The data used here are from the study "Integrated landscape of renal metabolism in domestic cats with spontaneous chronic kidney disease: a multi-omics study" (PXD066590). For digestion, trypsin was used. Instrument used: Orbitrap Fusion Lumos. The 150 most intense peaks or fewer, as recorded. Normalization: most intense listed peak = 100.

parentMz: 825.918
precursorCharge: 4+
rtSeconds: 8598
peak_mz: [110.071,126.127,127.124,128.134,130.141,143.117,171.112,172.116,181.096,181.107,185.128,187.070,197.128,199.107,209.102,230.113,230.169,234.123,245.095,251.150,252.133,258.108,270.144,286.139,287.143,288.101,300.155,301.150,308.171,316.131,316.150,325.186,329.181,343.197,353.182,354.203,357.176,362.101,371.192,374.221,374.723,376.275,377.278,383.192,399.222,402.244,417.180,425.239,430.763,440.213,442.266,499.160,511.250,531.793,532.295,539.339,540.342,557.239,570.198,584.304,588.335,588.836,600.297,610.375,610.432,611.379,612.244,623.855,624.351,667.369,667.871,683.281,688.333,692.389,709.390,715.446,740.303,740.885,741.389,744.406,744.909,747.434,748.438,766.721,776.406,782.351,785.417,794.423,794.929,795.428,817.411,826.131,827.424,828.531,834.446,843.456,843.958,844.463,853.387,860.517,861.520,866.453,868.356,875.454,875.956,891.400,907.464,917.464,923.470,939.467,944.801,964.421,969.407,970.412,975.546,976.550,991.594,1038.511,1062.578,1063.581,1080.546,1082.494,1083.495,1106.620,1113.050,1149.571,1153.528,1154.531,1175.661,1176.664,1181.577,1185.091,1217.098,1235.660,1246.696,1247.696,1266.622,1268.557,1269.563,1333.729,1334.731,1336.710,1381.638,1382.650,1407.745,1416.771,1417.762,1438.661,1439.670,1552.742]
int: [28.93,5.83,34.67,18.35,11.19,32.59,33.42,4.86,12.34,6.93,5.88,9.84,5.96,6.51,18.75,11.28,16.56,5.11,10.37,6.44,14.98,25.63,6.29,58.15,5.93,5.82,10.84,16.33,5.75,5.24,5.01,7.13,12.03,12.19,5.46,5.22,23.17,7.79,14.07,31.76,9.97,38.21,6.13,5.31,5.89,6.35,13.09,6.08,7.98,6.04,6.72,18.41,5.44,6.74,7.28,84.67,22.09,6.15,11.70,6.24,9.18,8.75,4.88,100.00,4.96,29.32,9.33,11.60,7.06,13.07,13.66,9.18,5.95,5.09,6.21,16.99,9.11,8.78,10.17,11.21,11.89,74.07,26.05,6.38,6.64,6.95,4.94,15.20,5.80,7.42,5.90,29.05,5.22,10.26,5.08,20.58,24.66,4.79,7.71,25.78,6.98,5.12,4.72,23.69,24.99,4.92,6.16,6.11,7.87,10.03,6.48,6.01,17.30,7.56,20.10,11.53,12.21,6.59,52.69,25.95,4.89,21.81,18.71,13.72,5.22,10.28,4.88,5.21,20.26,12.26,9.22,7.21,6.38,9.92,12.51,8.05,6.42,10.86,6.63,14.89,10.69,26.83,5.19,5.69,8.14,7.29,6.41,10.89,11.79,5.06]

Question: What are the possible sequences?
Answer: VADALTQAVAHMDDLPTAM[+15.9949]SALSDLHAYK[+229.1629]
Estimated confidence: secure
Runners-up: none

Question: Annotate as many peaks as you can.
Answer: {"610.375": "y3", "539.339": "y2", "747.434": "y4", "286.139": "b3", "1062.578": "y7", "376.275": "y1", "127.124": "tag reporter", "171.112": "b2", "143.117": "a2", "374.221": "y4²⁺", "611.379": "y3 iso1", "110.071": "immonium H", "748.438": "y4 iso1", "1063.581": "y7 iso1", "860.517": "y5", "258.108": "int ADA", "875.956": "y14²⁺ iso1", "843.958": "y14-CH4SO²⁺ iso1", "875.454": "y14²⁺", "357.176": "b4", "540.342": "y2 iso1", "843.456": "y14-CH4SO²⁺", "1175.661": "y8", "975.546": "y6", "209.102": "int AH", "499.160": "int HMDD", "128.134": "tag reporter", "230.169": "cleaved tag", "301.150": "int TQA", "252.133": "int PTA-H2O", "1333.729": "y10", "371.192": "int ADAL", "667.871": "y10²⁺ iso1", "417.180": "int PTAM[+15.9949]", "667.369": "y10²⁺", "1246.696": "y9", "181.096": "int PT-H2O", "1176.664": "y8 iso1", "343.197": "int LTQ", "329.181": "a4", "744.909": "y12-CH4SO²⁺ iso1", "1439.670": "b14 iso1", "623.855": "y9²⁺", "976.550": "y6 iso1", "230.113": "int TQ", "744.406": "y12-CH4SO²⁺", "130.141": "tag reporter", "1438.661": "b14", "300.155": "int DAL", "1334.731": "y10 iso1", "741.389": "y11²⁺ iso1", "374.723": "y4²⁺ iso1", "187.070": "int AD", "588.335": "y8²⁺", "740.885": "y11²⁺", "588.836": "y8²⁺ iso1", "1247.696": "y9 iso1", "430.763": "y5²⁺", "362.101": "int MDD", "1416.771": "y11-CH4SO", "532.295": "y7²⁺ iso1", "325.186": "int LTQ-H2O", "624.351": "y9²⁺ iso1", "861.520": "y5 iso1", "181.107": "int AH-CO", "531.793": "y7²⁺", "776.406": "y12²⁺", "1038.511": "y17-NH3²⁺", "199.107": "int PT", "251.150": "int LH", "270.144": "int PTA", "377.278": "y1 iso1", "287.143": "b3 iso1", "185.128": "int AL", "126.127": "tag reporter", "308.171": "int VAH", "866.453": "y14-H2O²⁺", "316.150": "int LSD", "172.116": "b2 iso1", "844.463": "y14-CH4SO²⁺ iso2"}